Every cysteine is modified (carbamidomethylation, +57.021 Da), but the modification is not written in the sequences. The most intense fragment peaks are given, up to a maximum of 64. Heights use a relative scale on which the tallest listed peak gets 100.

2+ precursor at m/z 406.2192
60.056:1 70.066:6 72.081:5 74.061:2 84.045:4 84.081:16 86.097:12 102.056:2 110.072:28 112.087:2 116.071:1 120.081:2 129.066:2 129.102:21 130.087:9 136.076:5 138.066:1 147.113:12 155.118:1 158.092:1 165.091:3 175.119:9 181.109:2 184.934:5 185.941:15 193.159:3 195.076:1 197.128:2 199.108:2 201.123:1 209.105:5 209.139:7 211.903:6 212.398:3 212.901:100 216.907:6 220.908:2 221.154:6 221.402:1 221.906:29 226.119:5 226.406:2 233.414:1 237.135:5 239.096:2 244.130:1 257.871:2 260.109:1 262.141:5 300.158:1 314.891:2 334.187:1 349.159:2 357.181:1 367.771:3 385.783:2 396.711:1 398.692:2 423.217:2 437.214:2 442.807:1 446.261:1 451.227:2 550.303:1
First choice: HVEAIDK - 0.99
Modifications: none; Matched intensity: 34%; Source protein: Leucine-rich repeat-containing protein 1 (Lrrc1, Q80VQ1); Residues: 13-19; Order taken from the database: H1-V2
Fragment assignments:
m/z 147.113: y1
m/z 262.141: y2
m/z 446.261: y4
m/z 237.135: b2
m/z 437.214: b4
m/z 550.303: b5
m/z 129.102: y1-H2O
m/z 130.087: y1-NH3
m/z 244.130: y2-H2O
m/z 209.139: a2
m/z 300.158: int(VEA)
m/z 72.081: imm(V)
m/z 84.045: imm(E-H2O)
m/z 84.081: imm(K-NH3)
m/z 86.097: imm(L/I)
m/z 102.056: imm(E)
m/z 110.072: imm(H)

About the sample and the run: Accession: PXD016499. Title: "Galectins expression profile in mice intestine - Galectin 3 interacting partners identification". Organism(s): Mus musculus. Recorded for this sample: strain: C57BL/6; material: jejunum enterocytes. The proteins were cleaved with trypsin. Fragmented by HCD.